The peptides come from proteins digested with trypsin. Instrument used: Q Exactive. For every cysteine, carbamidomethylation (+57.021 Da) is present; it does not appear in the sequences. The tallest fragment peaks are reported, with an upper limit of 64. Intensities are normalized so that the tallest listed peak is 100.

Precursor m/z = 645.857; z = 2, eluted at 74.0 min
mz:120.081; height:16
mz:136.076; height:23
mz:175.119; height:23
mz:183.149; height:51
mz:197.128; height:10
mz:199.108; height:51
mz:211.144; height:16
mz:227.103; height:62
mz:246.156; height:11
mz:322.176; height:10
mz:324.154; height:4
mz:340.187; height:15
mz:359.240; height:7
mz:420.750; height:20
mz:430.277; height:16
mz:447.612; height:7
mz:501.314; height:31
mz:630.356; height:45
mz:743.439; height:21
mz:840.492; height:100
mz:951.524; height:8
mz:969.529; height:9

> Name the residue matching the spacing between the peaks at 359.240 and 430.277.
The separation is 71.037, consistent with alanine (A) at residue mass 71.037.

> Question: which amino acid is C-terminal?
R = arginine.

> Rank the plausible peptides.
(-17.03)-QLPEPLEAAIAR
ID confidence: 0.99
Other candidates: none in contention

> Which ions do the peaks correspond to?
175.119: y1
183.149: int LP-CO
197.128: a2
199.108: int PE-CO
211.144: int LP
227.103: int PE
246.156: y2
322.176: b3
324.154: int PEP
340.187: int LPE
359.240: y3
420.750: y8(2+)
430.277: y4
501.314: y5
630.356: y6
743.439: y7
840.492: y8
951.524: y9-H2O
969.529: y9

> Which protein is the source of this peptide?
Thioesterase domain-containing protein (Synpcc7942_0701, Q31QD6), residues 133 to 144.

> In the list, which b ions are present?
b3.